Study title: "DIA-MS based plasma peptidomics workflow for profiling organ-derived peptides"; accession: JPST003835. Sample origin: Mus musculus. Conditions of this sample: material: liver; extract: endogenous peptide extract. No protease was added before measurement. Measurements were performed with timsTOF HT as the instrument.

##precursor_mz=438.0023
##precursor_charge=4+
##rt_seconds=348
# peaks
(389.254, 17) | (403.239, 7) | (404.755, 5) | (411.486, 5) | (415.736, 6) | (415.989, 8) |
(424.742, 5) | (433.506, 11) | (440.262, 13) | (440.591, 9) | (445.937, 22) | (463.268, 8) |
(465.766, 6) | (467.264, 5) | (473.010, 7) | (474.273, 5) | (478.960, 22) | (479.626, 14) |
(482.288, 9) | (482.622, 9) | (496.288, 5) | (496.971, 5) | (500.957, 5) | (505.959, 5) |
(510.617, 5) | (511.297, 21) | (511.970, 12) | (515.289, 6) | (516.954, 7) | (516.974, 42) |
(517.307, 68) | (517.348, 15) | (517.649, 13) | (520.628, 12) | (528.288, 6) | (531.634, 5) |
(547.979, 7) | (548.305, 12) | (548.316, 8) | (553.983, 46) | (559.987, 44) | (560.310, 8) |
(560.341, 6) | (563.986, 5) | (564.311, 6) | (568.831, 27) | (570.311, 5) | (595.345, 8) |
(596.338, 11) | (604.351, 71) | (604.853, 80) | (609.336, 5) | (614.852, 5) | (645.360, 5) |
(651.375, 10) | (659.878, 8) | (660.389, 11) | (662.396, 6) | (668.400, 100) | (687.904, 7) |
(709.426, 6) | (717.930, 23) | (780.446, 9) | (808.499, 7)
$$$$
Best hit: AENVKAGRDKYKTLR
Reliability: 99%
Share of listed intensity explained: 60%; Bonds covered: 9 of 14; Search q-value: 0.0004; Source protein: Radixin (Rdx, P26043); Residues whose order the peaks leave open: G7-D9, K10-Y11, T13-R15
Identified fragments: 389.25 = y3 +TLR; 517.35 = y4 +K; 808.50 = y6 +KY; 404.76 = y6²⁺; 568.83 = y9²⁺ +GRD; 604.35 = y10²⁺ +A; 403.24 = y10³⁺; 668.40 = y11²⁺ +K; 445.94 = y11³⁺; 717.93 = y12²⁺ +V; 478.96 = y12³⁺; 516.97 = y13³⁺ +N; 559.99 = y14³⁺ +E; 662.40 = y5-H2O; 560.31 = y9-NH3²⁺; 595.35 = y10-H2O²⁺; 659.88 = y11-NH3²⁺; 709.43 = y12-NH3²⁺; 517.31 = y13³⁺ M+1; 604.85 = y10²⁺ M+1